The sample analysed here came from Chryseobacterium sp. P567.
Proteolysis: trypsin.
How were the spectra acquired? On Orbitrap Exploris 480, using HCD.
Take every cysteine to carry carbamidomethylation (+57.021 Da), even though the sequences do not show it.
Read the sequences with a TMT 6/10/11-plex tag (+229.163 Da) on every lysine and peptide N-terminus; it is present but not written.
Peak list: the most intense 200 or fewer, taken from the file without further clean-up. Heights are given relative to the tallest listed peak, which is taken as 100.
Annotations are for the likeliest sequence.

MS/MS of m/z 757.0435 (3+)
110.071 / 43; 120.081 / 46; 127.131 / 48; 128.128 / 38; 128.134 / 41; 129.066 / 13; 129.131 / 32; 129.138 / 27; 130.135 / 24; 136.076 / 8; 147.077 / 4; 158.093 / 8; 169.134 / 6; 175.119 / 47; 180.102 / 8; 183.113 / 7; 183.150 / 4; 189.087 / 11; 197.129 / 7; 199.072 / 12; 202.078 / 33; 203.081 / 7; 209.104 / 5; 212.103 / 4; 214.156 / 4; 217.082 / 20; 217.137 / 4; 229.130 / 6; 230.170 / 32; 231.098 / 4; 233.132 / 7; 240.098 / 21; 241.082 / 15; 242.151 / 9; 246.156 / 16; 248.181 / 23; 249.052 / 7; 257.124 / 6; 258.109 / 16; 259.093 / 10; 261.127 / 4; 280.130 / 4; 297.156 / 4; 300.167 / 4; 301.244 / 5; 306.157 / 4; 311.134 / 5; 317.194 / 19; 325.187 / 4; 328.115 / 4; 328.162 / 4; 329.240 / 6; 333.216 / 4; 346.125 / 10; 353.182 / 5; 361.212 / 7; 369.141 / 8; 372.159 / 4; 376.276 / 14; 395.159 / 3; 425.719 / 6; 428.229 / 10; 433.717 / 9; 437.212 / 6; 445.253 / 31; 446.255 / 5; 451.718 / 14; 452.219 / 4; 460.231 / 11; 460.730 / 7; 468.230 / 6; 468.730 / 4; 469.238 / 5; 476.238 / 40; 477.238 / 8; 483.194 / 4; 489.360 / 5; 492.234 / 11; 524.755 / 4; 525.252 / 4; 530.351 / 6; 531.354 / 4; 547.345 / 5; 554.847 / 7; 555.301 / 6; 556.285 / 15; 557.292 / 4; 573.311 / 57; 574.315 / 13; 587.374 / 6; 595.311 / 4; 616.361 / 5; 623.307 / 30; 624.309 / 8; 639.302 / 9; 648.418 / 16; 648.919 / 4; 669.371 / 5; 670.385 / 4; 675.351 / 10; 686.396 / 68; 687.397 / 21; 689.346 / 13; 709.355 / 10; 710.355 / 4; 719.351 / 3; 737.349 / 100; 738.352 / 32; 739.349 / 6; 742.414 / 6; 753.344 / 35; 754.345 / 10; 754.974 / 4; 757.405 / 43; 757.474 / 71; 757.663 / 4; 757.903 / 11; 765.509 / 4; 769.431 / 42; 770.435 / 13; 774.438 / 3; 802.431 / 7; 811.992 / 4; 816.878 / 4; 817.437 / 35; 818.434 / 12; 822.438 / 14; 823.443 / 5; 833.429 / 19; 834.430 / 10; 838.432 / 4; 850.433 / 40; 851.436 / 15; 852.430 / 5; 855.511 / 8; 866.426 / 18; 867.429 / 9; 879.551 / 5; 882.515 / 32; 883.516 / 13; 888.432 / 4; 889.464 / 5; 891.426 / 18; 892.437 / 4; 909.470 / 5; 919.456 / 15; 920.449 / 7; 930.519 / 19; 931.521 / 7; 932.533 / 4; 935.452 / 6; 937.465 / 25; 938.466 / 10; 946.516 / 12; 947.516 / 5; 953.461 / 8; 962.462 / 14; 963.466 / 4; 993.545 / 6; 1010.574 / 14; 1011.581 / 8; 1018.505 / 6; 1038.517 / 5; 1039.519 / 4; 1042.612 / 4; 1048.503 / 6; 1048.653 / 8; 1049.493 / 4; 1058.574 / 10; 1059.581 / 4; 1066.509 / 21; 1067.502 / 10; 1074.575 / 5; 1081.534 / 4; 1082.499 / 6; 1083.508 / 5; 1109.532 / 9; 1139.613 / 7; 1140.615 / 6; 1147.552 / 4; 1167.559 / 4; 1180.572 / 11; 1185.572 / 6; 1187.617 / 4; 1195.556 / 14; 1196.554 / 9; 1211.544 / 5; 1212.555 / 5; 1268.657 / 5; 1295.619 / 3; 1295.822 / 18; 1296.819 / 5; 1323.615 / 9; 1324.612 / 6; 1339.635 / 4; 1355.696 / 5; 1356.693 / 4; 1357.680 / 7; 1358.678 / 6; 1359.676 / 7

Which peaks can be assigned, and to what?
175.119 -> y1; 246.156 -> y2; 317.194 -> y3; 445.253 -> y4; 573.311 -> y5; 686.396 -> y6; 833.429 -> y7; 946.516 -> y8; 1074.575 -> y9; 361.212 -> b1; 476.238 -> b2; 623.307 -> b3; 737.349 -> b4; 850.433 -> b5; 937.465 -> b6; 1066.509 -> b7; 1195.556 -> b8; 1323.615 -> b9; 158.093 -> y1-NH3; 229.130 -> y2-NH3; 300.167 -> y3-NH3; 428.229 -> y4-NH3; 556.285 -> y5-NH3; 669.371 -> y6-NH3; 769.431 -> y7-CH4SO; 882.515 -> y8-CH4SO; 1010.574 -> y9-CH4SO; 1139.613 -> y10-CH4SO; 1268.657 -> y11-CH4SO; 1355.696 -> y12-CH4SO; 919.456 -> b6-H2O; 1048.503 -> b7-H2O; 333.216 -> a1; 595.311 -> a3; 709.355 -> a4; 822.438 -> a5; 909.470 -> a6; 1038.517 -> a7; 1167.559 -> a8; 1295.619 -> a9; 189.087 -> internal SE-CO; 199.072 -> internal SE-H2O; 214.156 -> internal QL-CO; 217.082 -> internal SE; 231.098 -> internal EE-CO; 233.132 -> internal LM(+15.99)-CO; 240.098 -> internal EQ-H2O; 241.082 -> internal EE-H2O; 242.151 -> internal QL; 257.124 -> internal QQ; 258.109 -> internal EQ; 259.093 -> internal EE; 261.127 -> internal LM(+15.99); 328.115 -> internal SEE-H2O; 328.162 -> internal QQA; 346.125 -> internal SEE; 120.081 -> Imm-F; 230.170 -> intact tag; 127.131 -> tag reporter; 128.128 -> tag reporter; 128.134 -> tag reporter; 129.131 -> tag reporter; 129.138 -> tag reporter; 130.135 -> tag reporter; 446.255 -> y4 M+1; 477.238 -> b2 M+1; 557.292 -> y5-NH3 M+1; 574.315 -> y5 M+1; 624.309 -> b3 M+1; 687.397 -> y6 M+1; 710.355 -> a4 M+1; 738.352 -> b4 M+1; 739.349 -> b4 M+2; 770.435 -> y7-CH4SO M+1; 823.443 -> a5 M+1; 834.430 -> y7 M+1; 851.436 -> b5 M+1; 883.516 -> y8-CH4SO M+1; 938.466 -> b6 M+1; 947.516 -> y8 M+1; 1011.581 -> y9-CH4SO M+1; 1039.519 -> a7 M+1; 1140.615 -> y10-CH4SO M+1; 1196.554 -> b8 M+1; 1324.612 -> b9 M+1; 1356.693 -> y12-CH4SO M+1

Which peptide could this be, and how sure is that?
MDFNLSEEQLM(+15.99)IQQAAR
Conf.: 99%

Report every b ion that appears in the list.
b1, b2, b3, b4, b5, b6, b7, b8 and b9.

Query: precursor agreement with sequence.
Calculated m/z: 757.0433; error: +0.2 ppm.